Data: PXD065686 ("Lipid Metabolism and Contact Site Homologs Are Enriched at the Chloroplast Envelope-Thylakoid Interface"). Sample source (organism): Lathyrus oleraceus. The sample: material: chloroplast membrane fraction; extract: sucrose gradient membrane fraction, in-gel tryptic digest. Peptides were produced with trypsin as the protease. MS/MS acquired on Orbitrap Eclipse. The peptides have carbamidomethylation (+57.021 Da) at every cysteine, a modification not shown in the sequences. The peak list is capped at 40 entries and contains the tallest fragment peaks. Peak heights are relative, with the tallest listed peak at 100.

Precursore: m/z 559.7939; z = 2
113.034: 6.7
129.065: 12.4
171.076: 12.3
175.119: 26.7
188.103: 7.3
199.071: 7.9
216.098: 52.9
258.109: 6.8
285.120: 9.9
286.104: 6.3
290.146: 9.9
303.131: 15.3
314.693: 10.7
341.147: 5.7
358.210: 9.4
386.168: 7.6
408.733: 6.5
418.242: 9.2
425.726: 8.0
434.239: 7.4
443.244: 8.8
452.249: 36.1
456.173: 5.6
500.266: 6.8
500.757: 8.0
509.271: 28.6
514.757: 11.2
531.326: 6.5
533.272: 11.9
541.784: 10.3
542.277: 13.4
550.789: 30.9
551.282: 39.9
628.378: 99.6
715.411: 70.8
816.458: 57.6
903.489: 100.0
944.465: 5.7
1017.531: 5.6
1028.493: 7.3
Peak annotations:
mz,ion
175.119,y1
290.146,y2
418.242,y3
531.326,y4
628.378,y5
314.693,y5^2+
715.411,y6
358.210,y6^2+
816.458,y7
408.733,y7^2+
903.489,y8
452.249,y8^2+
1017.531,y9
509.271,y9^2+
216.098,b2
303.131,b3
944.465,b9
443.244,y8-H2O^2+
500.266,y9-H2O^2+
500.757,y9-NH3^2+
199.071,b2-NH3
285.120,b3-H2O
286.104,b3-NH3
386.168,b4-H2O
188.103,a2
550.789,p-H2O^2+
551.282,p-NH3^2+
Putative IDs:
#1 TNSTSPLKDR (confidence 0.99)
Theoretical neutral mass: 1117.5728 Da; Mass error: +0.4 ppm; Intensity explained: 85%; Backbone bonds with an ion: 9 of 9; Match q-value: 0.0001; From protein: HNH nuclease domain-containing protein (KIW84_041654, A0A9D5ALM9); Location: 22-31; Neutral mass: 1117.573 Da